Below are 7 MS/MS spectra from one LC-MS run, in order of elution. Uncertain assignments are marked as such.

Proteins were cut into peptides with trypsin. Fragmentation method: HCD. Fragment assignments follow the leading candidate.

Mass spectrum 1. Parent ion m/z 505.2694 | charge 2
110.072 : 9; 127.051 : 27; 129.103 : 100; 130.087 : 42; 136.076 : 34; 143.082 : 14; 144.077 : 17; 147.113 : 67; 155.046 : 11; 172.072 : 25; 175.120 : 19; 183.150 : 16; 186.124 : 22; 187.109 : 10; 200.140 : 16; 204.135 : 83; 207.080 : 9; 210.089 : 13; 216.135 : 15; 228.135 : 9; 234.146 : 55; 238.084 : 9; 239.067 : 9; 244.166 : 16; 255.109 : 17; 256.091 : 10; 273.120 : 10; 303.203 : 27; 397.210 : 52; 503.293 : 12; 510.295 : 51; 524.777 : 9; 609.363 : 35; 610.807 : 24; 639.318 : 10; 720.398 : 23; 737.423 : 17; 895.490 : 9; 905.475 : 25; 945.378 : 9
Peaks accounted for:
y1-H2O+	129.103
y1+	147.113
y2+	234.146
y3+	397.210
y4+	510.295
y1-NH3+	130.087
y5+	609.363
imm Y	136.076
b2+	172.072
y6-NH3+	720.398
b3-H2O+	255.109
a2+	144.077
y6+	737.423
int. QV-CO	200.140
y2-H2O+	216.135
b2-NH3+	155.046
b3-NH3+	256.091
b3+	273.120
int. QV	228.135
y8+	895.490
Candidate sequences:
#1 NGTQVLYSK (prob. 99%)
Error: +0.2 ppm
Intensity explained: 62%
Neutral mass: 1008.524 Da

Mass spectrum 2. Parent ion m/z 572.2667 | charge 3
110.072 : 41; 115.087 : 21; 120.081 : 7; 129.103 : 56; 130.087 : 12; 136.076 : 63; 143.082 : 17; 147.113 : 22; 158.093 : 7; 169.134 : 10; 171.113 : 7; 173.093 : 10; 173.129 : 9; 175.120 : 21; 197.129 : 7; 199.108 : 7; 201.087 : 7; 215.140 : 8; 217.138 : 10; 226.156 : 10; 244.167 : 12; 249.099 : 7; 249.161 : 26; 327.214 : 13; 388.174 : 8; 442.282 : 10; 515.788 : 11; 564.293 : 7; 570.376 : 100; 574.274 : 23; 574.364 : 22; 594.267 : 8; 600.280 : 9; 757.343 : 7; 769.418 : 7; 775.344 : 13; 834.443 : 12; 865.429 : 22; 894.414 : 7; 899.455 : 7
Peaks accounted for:
imm Y	136.076
y1-H2O+	129.103
imm H	110.072
y1+	147.113
a2+	115.087
b2+	143.082
y1-NH3+	130.087
y10++	600.280
y6+	757.343
y7+	894.414
Candidate sequences:
#1 AAEMLAYAHDTQHEK (prob. 90%)
Error: +0.1 ppm
Intensity explained: 37%
Neutral mass: 1713.778 Da

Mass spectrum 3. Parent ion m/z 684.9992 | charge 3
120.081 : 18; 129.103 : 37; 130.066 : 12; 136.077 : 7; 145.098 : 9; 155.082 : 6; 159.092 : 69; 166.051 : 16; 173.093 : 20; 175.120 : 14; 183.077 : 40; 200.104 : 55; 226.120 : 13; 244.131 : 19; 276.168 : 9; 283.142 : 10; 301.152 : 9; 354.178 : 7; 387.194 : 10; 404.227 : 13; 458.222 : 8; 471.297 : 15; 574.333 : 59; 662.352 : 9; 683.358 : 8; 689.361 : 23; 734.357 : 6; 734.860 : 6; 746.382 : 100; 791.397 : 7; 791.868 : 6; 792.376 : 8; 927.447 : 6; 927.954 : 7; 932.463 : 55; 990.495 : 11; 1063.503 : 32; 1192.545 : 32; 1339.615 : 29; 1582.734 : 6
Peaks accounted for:
y7+	746.382
imm W	159.092
y5+	574.333
b2+	200.104
y8+	932.463
b2-NH3+	183.077
y9+	1063.503
y10+	1192.545
y11+	1339.615
y6+	689.361
int. TA	173.093
int. DK	244.131
imm F	120.081
y1+	175.120
y3+	404.227
b9+	990.495
b3-H2O+	283.142
b3+	301.152
y2+	276.168
int. TA-CO	145.098
y8-NH3++	458.222
y13++ M+1	792.376
y16++ M+1	927.954
b4-H2O+	354.178
y12++ M+1	734.860
int. TA-H2O	155.082
y13++	791.868
y13+	1582.734
y12++	734.357
y16++	927.447
Candidate sequences:
#1 AQTAVDKFEMWGDGLQTR (prob. 99%)
Error: +1.1 ppm
Intensity explained: 84%
Neutral mass: 2051.976 Da

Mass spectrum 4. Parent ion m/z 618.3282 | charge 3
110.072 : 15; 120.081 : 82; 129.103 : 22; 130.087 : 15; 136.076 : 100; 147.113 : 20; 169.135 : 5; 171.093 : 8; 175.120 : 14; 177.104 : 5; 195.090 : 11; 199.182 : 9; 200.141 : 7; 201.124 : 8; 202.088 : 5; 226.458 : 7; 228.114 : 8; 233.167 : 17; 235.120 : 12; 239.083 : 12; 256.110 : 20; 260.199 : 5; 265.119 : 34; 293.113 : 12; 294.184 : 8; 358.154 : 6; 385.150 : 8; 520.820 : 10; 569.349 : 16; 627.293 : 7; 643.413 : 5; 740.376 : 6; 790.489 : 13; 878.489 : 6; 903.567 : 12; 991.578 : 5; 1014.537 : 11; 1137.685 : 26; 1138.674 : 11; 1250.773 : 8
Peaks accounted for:
imm F	120.081
imm H	110.072
y1+	175.120
y8+	1014.537
b5+	627.293
b6+	740.376
Candidate sequences:
#1 NHFDLLVPENILWSR (prob. 90%)
Error: -0.2 ppm
Intensity explained: 22%
Neutral mass: 1851.963 Da

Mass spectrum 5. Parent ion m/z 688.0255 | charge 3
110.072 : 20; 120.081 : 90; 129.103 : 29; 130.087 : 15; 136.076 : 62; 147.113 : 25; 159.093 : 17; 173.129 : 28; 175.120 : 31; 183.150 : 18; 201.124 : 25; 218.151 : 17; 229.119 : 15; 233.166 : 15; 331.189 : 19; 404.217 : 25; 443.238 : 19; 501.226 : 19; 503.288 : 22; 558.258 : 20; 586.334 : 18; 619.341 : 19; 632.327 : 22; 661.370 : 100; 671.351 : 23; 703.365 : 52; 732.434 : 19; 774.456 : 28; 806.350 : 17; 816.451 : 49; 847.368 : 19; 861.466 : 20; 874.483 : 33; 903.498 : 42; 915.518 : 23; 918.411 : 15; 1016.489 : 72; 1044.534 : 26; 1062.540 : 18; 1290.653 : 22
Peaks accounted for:
y8+	1016.489
imm Y	136.076
y1+	175.120
a2+	173.129
b2+	201.124
y6+	806.350
Candidate sequences:
#1 TVVSGLVNYIPLEEMQNR (prob. 60%)
#2 none of these (prob. 40%)
Neutral mass: 2061.055 Da

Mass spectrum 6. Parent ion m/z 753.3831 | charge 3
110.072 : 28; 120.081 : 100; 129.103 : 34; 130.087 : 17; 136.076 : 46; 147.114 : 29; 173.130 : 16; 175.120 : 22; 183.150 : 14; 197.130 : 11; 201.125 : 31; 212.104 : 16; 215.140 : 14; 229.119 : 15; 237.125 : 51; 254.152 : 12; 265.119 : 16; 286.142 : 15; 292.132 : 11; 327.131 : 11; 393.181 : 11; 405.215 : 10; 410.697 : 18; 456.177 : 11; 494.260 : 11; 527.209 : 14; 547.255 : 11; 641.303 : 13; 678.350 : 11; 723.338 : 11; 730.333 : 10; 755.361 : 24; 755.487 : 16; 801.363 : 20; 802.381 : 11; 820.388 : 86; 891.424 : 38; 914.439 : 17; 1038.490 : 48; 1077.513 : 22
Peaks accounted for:
imm F	120.081
y7+	820.388
a2+	237.125
y9+	1038.490
imm Y	136.076
y8+	891.424
y1-H2O+	129.103
int. TV	201.125
y1+	147.114
y7++	410.697
y1-NH3+	130.087
int. PN	212.104
b2+	265.119
int. TV-CO	173.130
int. LT	215.140
int. PNDEA	527.209
y7-H2O+	802.381
int. LT-H2O	197.130
b5-H2O+	547.255
b3+	393.181
int. PND	327.131
y6+	723.338
y4+	494.260
int. YQ	292.132
b6+	678.350
int. PNDE	456.177
Candidate sequences:
#1 TYQTAIATGLTVFAPNDEAFK (prob. 90%)
Error: +0.4 ppm
Intensity explained: 74%
Neutral mass: 2257.127 Da

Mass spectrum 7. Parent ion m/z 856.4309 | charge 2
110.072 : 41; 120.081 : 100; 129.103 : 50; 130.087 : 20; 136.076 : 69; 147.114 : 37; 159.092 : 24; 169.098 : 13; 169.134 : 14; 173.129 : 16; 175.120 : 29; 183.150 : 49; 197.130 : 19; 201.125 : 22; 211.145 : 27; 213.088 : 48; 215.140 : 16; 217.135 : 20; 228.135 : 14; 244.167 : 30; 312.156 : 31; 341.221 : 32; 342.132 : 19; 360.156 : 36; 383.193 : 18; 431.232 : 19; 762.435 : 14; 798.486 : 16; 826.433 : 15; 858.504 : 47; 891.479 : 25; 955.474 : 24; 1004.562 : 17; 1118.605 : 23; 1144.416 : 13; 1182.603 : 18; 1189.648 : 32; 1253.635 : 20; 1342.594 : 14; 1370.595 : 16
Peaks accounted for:
imm F	120.081
b3+	360.156
y10-CH4SO+	1189.648
int. PDV	312.156
y1+	175.120
y7-CH4SO+	891.479
y7+	955.474
y9-CH4SO+	1118.605
y10+	1253.635
a2+	217.135
int. PDVA	383.193
y9+	1182.603
y8-CH4SO+	1004.562
y6+	826.433
y6-CH4SO+	762.435
Candidate sequences:
#1 FPDVANLEFLM(ox)FPR (prob. 90%)
Error: +1.9 ppm
Intensity explained: 38%
Neutral mass: 1710.847 Da